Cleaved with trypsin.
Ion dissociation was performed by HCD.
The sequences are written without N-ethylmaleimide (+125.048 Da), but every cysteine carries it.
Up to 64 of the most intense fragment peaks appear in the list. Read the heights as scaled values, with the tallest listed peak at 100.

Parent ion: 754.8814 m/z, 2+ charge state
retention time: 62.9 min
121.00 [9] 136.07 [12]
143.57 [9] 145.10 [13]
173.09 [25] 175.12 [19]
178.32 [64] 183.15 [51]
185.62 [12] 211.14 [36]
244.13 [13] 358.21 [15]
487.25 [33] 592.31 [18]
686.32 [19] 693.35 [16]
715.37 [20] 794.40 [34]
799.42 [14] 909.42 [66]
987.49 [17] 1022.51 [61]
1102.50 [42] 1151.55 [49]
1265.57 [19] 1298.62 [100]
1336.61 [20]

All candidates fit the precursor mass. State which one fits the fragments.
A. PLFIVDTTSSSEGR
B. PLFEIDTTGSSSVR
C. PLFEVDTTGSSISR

Answer: B

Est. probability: 99%
Labelled peaks: 175.12 y1 | 183.15 a2 | 211.14 b2 | 358.21 b3 | 487.25 b4 | 592.31 y6 | 693.35 y7 | 715.37 b6 | 794.40 y8 | 909.42 y9 | 1022.51 y10 | 1151.55 y11 | 1298.62 y12